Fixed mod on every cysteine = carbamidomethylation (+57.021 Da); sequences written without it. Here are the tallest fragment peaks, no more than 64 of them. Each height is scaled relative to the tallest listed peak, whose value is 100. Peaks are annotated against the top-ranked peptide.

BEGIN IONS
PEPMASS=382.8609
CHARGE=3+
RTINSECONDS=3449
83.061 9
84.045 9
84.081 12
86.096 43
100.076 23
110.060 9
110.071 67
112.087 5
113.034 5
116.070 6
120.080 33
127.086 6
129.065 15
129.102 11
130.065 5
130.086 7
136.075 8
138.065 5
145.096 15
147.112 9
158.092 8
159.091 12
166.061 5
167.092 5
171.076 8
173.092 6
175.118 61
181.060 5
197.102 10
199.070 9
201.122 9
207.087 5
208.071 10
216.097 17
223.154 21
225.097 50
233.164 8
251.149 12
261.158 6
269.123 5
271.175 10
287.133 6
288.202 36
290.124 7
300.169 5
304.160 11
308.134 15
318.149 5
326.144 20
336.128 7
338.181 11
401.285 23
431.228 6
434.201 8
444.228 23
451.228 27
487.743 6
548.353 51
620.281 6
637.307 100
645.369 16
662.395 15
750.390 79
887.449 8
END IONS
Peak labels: 175.118 [y1 +R], 304.160 [y2 +E], 451.228 [y3 +F], 637.307 [y4 +W], 750.390 [y5 +I], 887.449 [y6 +H], 444.228 [y6++], 487.743 [y7++ +S], 173.092 [b2 +AT], 158.092 [y1-NH3], 287.133 [y2-NH3], 434.201 [y3-NH3], 620.281 [y4-NH3], 145.096 [a2], 197.102 [int(SH-CO)], 207.087 [int(SH-H2O)], 223.154 [int(HI-CO)], 225.097 [int(SH)], 251.149 [int(HI)], 300.169 [int(IW)], 308.134 [int(TSH-H2O)], 326.144 [int(TSH)], 338.181 [int(SHI)], 84.045 [immonium E-H2O], 86.096 [immonium L/I], 110.071 [immonium H], 112.087 [immonium R-NH3], 120.080 [immonium F], 159.091 [immonium W]
Possible sequences: {"ATSHIWFER": "firm"}
Formula: C53H75N15O14
Monoisotopic mass: 1145.5618 Da
Precursor mass error: -0.8 ppm
Share of listed intensity explained: 63%
Backbone bonds with an ion: 7 of 8
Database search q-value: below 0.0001
Observed mass: 1145.561 Da

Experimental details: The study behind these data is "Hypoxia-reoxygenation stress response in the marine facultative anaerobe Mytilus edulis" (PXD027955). Organism: Mytilus edulis. Sample conditions: material: digestive gland mitochondria; extract: phosphoprotein enrichment; treatment: hypoxia-reoxygenation (10 min anoxia, 15 min reoxygenation). Proteolytic enzyme: trypsin. These spectra were measured on Q Exactive.